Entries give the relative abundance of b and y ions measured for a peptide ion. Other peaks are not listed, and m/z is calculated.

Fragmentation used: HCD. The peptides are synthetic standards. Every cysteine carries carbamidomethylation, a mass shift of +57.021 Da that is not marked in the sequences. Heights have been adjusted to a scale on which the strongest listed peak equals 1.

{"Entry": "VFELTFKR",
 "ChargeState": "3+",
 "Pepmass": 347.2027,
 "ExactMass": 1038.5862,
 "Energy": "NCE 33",
 "peaks": [[175.119,0.830,"y1"],[276.169,0.260,"y4²⁺"],[303.214,0.250,"y2"],[332.711,0.080,"y5²⁺"],[450.282,0.480,"y3"],[551.330,0.870,"y4"],[664.414,1.000,"y5"],[793.457,0.370,"y6"]]}

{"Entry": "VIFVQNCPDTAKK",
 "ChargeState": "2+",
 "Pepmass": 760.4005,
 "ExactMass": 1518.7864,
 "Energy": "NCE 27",
 "peaks": [[147.113,0.100,"y1"],[213.160,0.510,"b2"],[275.208,0.100,"y2"],[360.228,0.640,"b3"],[447.293,0.110,"y4"],[459.297,0.140,"b4"],[531.256,0.170,"y9²⁺"],[580.790,0.220,"y10²⁺"],[587.355,0.070,"b5"],[654.324,1.000,"y11²⁺"],[659.372,0.260,"y6"],[710.866,0.220,"y12²⁺"],[819.403,0.230,"y7"],[861.429,0.090,"b7"],[933.446,0.600,"y8"],[1061.504,0.680,"y9"],[1160.573,0.410,"y10"],[1307.641,0.440,"y11"]]}

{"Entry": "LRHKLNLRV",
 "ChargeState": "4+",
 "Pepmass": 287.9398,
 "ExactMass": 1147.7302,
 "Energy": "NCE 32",
 "peaks": [[118.086,0.100,"y1"],[204.129,0.120,"b3²⁺"],[268.177,0.410,"b4²⁺"],[270.192,0.610,"b2"],[274.187,1.000,"y2"],[324.719,0.210,"b5²⁺"],[381.740,0.050,"b6²⁺"],[387.271,0.550,"y3"],[407.251,0.400,"b3"],[438.282,0.040,"b7²⁺"],[501.314,0.190,"y4"],[516.333,0.020,"b8²⁺"],[518.330,0.070,"y8²⁺"],[535.346,0.400,"b4"],[614.398,0.170,"y5"],[648.430,0.160,"b5"],[742.493,0.040,"y6"]]}

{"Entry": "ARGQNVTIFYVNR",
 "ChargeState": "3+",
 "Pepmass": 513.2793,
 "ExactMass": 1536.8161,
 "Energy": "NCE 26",
 "peaks": [[175.119,0.030,"y1"],[264.138,0.050,"b5²⁺"],[276.150,0.020,"y4²⁺"],[289.162,0.050,"y2"],[313.672,0.080,"b6²⁺"],[349.685,0.100,"y5²⁺"],[364.196,0.260,"b7²⁺"],[388.230,0.230,"y3"],[406.227,0.020,"y6²⁺"],[413.226,0.030,"b4"],[420.738,0.020,"b8²⁺"],[527.268,0.290,"b5"],[551.294,0.520,"y4"],[626.337,0.210,"b6"],[627.336,0.060,"y10²⁺"],[698.362,1.000,"y5"],[727.385,0.290,"b7"],[811.446,0.390,"y6"],[840.469,0.220,"b8"],[912.494,0.360,"y7"],[987.537,0.050,"b9"]]}

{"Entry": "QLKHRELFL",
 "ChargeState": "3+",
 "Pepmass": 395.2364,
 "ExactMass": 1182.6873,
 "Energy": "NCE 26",
 "peaks": [[132.102,1.000,"y1"],[242.150,0.026,"b2"],[279.170,0.184,"y2"],[396.727,0.053,"b6²⁺"],[407.732,0.026,"y6²⁺"],[453.269,0.263,"b7²⁺"],[471.780,0.053,"y7²⁺"],[526.804,0.500,"b8²⁺"],[528.322,0.079,"y8²⁺"],[677.398,0.053,"y5"],[814.457,0.053,"y6"]]}

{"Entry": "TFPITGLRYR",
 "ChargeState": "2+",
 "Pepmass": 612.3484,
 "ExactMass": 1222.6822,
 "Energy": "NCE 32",
 "peaks": [[175.119,0.070,"y1"],[249.123,0.080,"b2"],[338.182,0.020,"y2"],[346.176,0.020,"b3"],[383.222,0.010,"y6²⁺"],[488.290,1.000,"y8²⁺"],[494.283,0.010,"y3"],[561.825,0.110,"y9²⁺"],[664.389,0.040,"y5"],[765.437,0.070,"y6"],[878.521,0.030,"y7"],[886.515,0.020,"b8"],[975.573,0.180,"y8"],[1049.578,0.020,"b9"]]}

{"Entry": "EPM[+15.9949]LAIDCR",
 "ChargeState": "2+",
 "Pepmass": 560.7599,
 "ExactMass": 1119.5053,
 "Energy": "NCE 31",
 "peaks": [[175.119,0.050,"y1"],[335.150,0.800,"y2"],[374.138,0.025,"b3"],[447.712,0.062,"y7²⁺"],[450.177,0.475,"y3"],[496.239,0.112,"y8²⁺"],[563.261,0.725,"y4"],[634.298,1.000,"y5"],[747.382,0.400,"y6"],[894.417,0.100,"y7"]]}

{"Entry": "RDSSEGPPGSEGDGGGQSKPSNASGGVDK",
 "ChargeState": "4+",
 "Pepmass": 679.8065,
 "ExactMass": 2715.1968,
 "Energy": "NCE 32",
 "peaks": [[147.113,0.030,"y1"],[262.140,0.050,"y2"],[272.135,0.010,"b2"],[288.125,0.020,"b5²⁺"],[316.635,0.040,"b6²⁺"],[359.167,0.010,"b3"],[365.162,0.090,"b7²⁺"],[413.688,0.110,"b8²⁺"],[418.230,0.010,"y4"],[442.199,0.040,"b9²⁺"],[446.199,0.050,"b4"],[466.228,0.030,"y10²⁺"],[475.251,0.040,"y5"],[485.715,0.030,"b10²⁺"],[562.283,0.050,"y6"],[573.791,0.020,"y12²⁺"],[575.242,0.150,"b5"],[632.263,1.000,"b6"],[663.303,0.040,"y22³⁺"],[666.331,0.030,"y14²⁺"],[694.842,0.060,"y15²⁺"],[695.654,0.140,"y23³⁺"],[723.353,0.190,"y16²⁺"],[729.316,0.070,"b7"],[747.363,0.020,"y8"],[780.866,0.080,"y17²⁺"],[809.377,0.340,"y18²⁺"],[834.395,0.020,"y9"],[873.898,0.090,"y19²⁺"],[883.390,0.090,"b9"],[917.414,0.070,"y20²⁺"],[931.448,0.280,"y10"],[945.925,0.130,"y21²⁺"],[970.422,0.050,"b10"],[994.451,0.370,"y22²⁺"],[1059.543,0.020,"y11"],[1099.465,0.020,"b11"],[1146.575,0.030,"y12"],[1445.698,0.010,"y16"]]}

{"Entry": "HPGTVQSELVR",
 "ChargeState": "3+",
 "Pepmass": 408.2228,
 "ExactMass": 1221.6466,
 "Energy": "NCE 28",
 "peaks": [[175.119,0.667,"y1"],[194.139,0.020,"y3²⁺"],[235.119,0.354,"b2"],[246.632,0.010,"b5²⁺"],[274.187,0.414,"y2"],[292.140,0.030,"b3"],[302.177,0.030,"y5²⁺"],[310.661,0.040,"b6²⁺"],[354.177,0.020,"b7²⁺"],[366.206,0.020,"y6²⁺"],[387.271,0.626,"y3"],[393.188,0.545,"b4"],[492.257,0.485,"b5"],[603.346,1.000,"y5"],[620.315,0.101,"b6"],[707.347,0.020,"b7"],[731.405,0.101,"y6"],[836.390,0.020,"b8"]]}

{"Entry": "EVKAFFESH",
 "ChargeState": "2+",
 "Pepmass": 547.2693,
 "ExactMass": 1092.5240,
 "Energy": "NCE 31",
 "peaks": [[156.077,1.000,"y1"],[229.118,0.080,"b2"],[243.109,0.780,"y2"],[357.213,0.040,"b3"],[372.151,0.200,"y3"],[428.250,0.150,"b4"],[433.214,0.740,"y7²⁺"],[482.748,0.130,"y8²⁺"],[519.220,0.330,"y4"],[575.319,0.040,"b5"],[666.288,0.530,"y5"],[722.387,0.030,"b6"],[737.325,0.720,"y6"],[851.430,0.030,"b7"],[865.420,0.280,"y7"],[938.462,0.030,"b8"]]}

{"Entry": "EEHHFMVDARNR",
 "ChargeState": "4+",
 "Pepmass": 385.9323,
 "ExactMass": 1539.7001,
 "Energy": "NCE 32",
 "peaks": [[175.119,0.050,"y1"],[258.654,1.000,"y4²⁺"],[267.109,0.020,"b4²⁺"],[289.162,0.050,"y2"],[316.167,0.050,"y5²⁺"],[365.701,0.130,"y6²⁺"],[382.526,0.020,"y9³⁺"],[396.151,0.020,"b3"],[431.222,0.160,"y7²⁺"],[504.756,0.110,"y8²⁺"],[533.210,0.020,"b4"],[573.285,0.050,"y9²⁺"]]}

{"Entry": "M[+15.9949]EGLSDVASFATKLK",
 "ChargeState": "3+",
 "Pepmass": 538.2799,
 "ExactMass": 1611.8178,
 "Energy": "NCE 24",
 "peaks": [[147.113,0.062,"y1"],[260.197,0.031,"y2"],[277.085,0.188,"b2"],[334.107,0.062,"b3"],[354.226,0.094,"y6²⁺"],[388.292,0.031,"y3"],[397.742,0.250,"y7²⁺"],[433.261,0.188,"y8²⁺"],[447.191,0.062,"b4"],[482.795,0.125,"y9²⁺"],[489.340,0.156,"y4"],[540.308,0.250,"y10²⁺"],[560.377,0.312,"y5"],[583.824,0.375,"y11²⁺"],[640.366,0.125,"y12²⁺"],[649.250,0.281,"b6"],[668.877,1.000,"y13²⁺"],[707.445,0.250,"y6"],[733.398,0.188,"y14²⁺"],[748.318,0.188,"b7"],[794.477,0.406,"y7"],[819.355,0.062,"b8"],[865.514,0.188,"y8"],[906.387,0.031,"b9"]]}

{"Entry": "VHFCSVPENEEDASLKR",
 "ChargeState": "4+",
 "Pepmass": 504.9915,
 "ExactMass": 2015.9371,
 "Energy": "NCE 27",
 "peaks": [[175.119,0.030,"y1"],[237.135,0.050,"b2"],[287.687,0.050,"y5²⁺"],[316.136,0.030,"b5²⁺"],[384.203,0.030,"b3"],[409.722,0.010,"y7²⁺"],[416.298,0.020,"y3"],[429.877,0.570,"y11³⁺"],[503.330,0.030,"y4"],[531.265,0.110,"y9²⁺"],[544.234,0.050,"b4"],[574.367,0.040,"y5"],[595.786,0.080,"y10²⁺"],[631.266,0.190,"b5"],[644.312,1.000,"y11²⁺"],[689.394,0.040,"y6"],[730.334,0.100,"b6"],[818.437,0.040,"y7"],[947.479,0.020,"y8"],[1061.522,0.050,"y9"],[1190.565,0.020,"y10"]]}

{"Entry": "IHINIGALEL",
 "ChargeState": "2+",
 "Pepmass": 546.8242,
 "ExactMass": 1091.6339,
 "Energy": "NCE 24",
 "peaks": [[132.102,0.500,"y1"],[261.145,0.200,"y2"],[360.214,0.150,"b7²⁺"],[374.229,0.070,"y3"],[416.756,0.200,"b8²⁺"],[481.277,0.250,"b9²⁺"],[591.361,0.190,"b5"],[648.383,0.120,"b6"],[719.420,1.000,"b7"],[832.504,0.850,"b8"],[961.547,0.650,"b9"]]}